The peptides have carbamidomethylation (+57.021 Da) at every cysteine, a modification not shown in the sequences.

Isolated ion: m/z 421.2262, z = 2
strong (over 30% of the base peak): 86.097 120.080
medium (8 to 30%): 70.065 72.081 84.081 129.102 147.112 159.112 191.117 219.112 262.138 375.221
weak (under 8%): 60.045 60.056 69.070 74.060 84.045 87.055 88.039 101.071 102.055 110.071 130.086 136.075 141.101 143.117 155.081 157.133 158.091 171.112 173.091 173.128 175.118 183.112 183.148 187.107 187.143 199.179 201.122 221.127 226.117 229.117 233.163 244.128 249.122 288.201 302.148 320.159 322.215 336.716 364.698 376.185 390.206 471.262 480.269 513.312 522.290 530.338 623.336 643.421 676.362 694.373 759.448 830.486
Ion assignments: 74.06 imm. T; 84.08 imm. K-NH3; 86.10 imm. L/I; 88.04 imm. D; 120.08 imm. F; 129.10 y1-H2O; 130.09 y1-NH3; 147.11 y1; 155.08 int. AT-H2O; 173.09 int. AT; 191.12 a2; 201.12 int. ID-CO; 219.11 b2; 221.13 int. TF-CO; 229.12 int. ID; 244.13 y2-H2O; 249.12 int. TF; 262.14 y2; 302.15 b3-H2O; 320.16 b3; 375.22 y3; 376.19 int. FID; 522.29 y4; 623.34 y5; 676.36 y6-H2O; 694.37 y6
Likeliest peptide: FATFIDK [0.99]
Modifications: none | Formula: C41H60N8O11 | Explained intensity: 74% | Bond coverage: 6 of 6 | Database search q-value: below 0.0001 | Precursor neutral mass: 840.438 Da

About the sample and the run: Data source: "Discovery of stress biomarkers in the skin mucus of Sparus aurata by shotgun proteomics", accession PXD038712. In terms of species, the sample is from Sparus aurata. Peptides were produced with trypsin as the protease. The peptides were measured on Q Exactive.